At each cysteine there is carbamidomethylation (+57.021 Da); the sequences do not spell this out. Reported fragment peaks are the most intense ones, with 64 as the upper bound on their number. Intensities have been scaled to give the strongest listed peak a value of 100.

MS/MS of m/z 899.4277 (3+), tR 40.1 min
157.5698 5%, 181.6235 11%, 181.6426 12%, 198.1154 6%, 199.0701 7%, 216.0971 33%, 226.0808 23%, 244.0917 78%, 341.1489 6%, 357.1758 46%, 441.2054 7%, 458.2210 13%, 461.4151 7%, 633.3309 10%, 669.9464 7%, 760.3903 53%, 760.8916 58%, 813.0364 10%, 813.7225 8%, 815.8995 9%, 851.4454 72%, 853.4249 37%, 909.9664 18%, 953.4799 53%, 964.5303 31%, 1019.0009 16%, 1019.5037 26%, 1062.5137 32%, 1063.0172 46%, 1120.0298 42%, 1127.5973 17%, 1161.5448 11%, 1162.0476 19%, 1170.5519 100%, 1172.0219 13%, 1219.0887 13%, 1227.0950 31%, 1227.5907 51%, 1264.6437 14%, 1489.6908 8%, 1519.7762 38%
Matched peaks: {"y7": 851.4454, "y8": 964.5303, "y9": 1127.5973, "y10": 1264.6437, "y13": 1519.7762, "y13^2": 760.3903, "y15^2": 853.4249, "y16^2": 909.9664, "y17^2": 953.4799, "y18^2": 1019.0009, "y19^2": 1062.5137, "y20^2": 1120.0298, "y21^2": 1170.5519, "y22^2": 1227.0950, "b2": 244.0917, "b3": 357.1758, "b4": 458.2210, "y14-H2O^2": 815.8995, "y21-H2O^2": 1161.5448, "y21-NH3^2": 1162.0476, "b2-H2O": 226.0808, "a2": 216.0971, "y13^2+i": 760.8916, "y18^2+i": 1019.5037, "y19^2+i": 1063.0172, "y22^2+i": 1227.5907}
Suggested sequence: NEITDSMSLGEPSAHYLPSHQLNR [99%]
Modifications: none
Molecular formula: C114H178N34O40S
Precursor error: -1.8 ppm
Intensity explained: 88%
Observed mass: 2695.261 Da
Stretches of unproven order: N1-E2, G10-E11, P12-A14, P18-R24

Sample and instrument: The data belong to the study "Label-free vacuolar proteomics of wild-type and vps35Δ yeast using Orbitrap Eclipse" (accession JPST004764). The sample derives from Saccharomyces cerevisiae. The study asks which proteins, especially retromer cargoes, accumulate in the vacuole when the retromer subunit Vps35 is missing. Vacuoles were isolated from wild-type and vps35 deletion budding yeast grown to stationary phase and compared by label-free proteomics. Experimental condition: strain: BY4741; material: isolated vacuoles; genotype: vps35 deletion; time: stationary phase. Protein cleavage by trypsin. Spectra were acquired by HCD fragmentation; the instrument was Orbitrap Eclipse.